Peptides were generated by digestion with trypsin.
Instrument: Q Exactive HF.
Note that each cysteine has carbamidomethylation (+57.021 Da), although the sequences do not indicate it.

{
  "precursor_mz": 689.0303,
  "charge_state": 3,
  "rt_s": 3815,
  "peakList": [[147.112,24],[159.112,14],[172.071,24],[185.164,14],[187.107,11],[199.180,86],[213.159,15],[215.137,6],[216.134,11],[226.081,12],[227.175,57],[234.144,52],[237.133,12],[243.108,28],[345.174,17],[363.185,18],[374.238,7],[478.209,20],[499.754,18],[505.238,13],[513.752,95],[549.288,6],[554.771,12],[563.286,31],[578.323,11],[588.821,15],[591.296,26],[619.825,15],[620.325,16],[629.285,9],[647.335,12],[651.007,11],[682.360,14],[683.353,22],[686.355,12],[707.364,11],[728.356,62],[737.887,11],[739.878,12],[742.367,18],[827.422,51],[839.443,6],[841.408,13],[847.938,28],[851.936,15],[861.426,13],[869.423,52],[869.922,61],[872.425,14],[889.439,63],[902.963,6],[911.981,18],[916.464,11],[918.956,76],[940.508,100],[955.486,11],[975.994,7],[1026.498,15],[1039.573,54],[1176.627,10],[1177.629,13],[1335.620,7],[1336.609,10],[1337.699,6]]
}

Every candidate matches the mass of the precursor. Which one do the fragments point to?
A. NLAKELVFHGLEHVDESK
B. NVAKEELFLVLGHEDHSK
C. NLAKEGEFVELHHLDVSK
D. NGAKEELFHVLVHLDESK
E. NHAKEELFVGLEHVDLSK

Choice D, NGAKEELFHVLVHLDESK.

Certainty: 0.99
Matched peaks: 147.11 y1 +K; 234.14 y2 +S; 363.19 y3 +E; 478.21 y4 +D; 591.30 y5 +L; 728.36 y6 +H; 827.42 y7 +V; 940.51 y8 +L; 1039.57 y9 +V; 1176.63 y10 +H; 588.82 y10++; 847.94 y14++; 911.98 y15++ +K; 651.01 y17+++ +GA; 172.07 b2 +NG; 243.11 b3 +A; 629.29 b6 +KEE; 742.37 b7 +L; 889.44 b8 +F; 1026.50 b9 +H; 513.75 b9++; 563.29 b10++ +V; 619.83 b11++ +L; 1337.70 b12 +V; 737.89 b13++ +H; 851.94 b15++ +LD; 916.46 b16++ +E; 216.13 y2-H2O; 345.17 y3-H2O; 226.08 b3-NH3; 505.24 b9-NH3++; 554.77 b10-NH3++; 683.35 parent-NH3+++; 185.16 int(VL-CO); 213.16 int(VL); 237.13 int(HV); 620.33 b11++ iso1; 1177.63 y10 iso1